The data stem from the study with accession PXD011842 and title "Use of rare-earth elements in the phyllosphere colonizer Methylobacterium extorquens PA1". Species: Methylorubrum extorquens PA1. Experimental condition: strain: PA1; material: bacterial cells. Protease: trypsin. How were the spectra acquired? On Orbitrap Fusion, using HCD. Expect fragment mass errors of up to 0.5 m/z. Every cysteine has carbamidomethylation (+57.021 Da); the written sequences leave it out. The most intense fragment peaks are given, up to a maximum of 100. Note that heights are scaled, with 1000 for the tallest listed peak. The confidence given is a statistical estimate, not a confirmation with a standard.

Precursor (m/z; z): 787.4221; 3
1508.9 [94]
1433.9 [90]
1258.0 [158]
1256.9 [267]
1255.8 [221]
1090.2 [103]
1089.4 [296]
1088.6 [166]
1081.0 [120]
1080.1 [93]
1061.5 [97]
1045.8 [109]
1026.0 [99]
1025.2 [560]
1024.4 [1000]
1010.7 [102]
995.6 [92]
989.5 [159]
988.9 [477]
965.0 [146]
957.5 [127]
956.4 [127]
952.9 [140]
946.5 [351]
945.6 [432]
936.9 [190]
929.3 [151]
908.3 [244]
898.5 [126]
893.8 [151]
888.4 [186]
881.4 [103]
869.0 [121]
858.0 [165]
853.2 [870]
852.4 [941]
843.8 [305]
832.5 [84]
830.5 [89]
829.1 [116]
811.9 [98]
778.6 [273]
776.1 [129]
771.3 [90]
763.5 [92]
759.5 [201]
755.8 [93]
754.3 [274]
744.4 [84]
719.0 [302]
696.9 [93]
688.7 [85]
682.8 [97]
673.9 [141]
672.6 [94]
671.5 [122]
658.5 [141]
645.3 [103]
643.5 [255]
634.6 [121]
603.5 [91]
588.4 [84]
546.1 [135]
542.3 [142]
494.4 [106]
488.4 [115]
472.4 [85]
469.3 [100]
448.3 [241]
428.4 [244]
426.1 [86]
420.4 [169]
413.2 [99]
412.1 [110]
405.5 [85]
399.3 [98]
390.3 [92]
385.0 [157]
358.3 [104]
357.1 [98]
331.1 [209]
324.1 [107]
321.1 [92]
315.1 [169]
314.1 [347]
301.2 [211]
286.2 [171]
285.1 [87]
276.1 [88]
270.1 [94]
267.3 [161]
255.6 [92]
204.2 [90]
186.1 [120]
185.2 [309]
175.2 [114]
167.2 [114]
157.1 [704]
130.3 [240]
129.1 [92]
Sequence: ALEASGEPVGGHPITSLVTVNGVR 99%
Formula: C102H170N30O34
Calculated monoisotopic mass: 2359.2496 Da
Precursor error: -2.2 ppm
Share of listed intensity explained: 30%
Bonds covered: 11 of 23
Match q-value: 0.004
Residues the ladder does not order: A1-L2, S5-E7, P8-G11, P13-I14, T15-L17, T19-N21, G22-V23
Peak labels:
* 175.2 = y1 +R
* 331.1 = y3 +GV
* 645.3 = y6 +TVN
* 744.4 = y7 +V
* 1045.8 = y10 +TSL
* 1255.8 = y12 +PI
* 696.9 = y13^2 +H
* 852.4 = y17^2
* 988.9 = y20^2 +SGE
* 1024.4 = y21^2 +A
* 1088.6 = y22^2 +E
* 185.2 = b2 +AL
* 314.1 = b3 +E
* 385.0 = b4 +A
* 167.2 = b2-H2O
* 286.2 = a3
* 157.1 = a2 or y1-H2O
* 658.5 = b14^2 or b7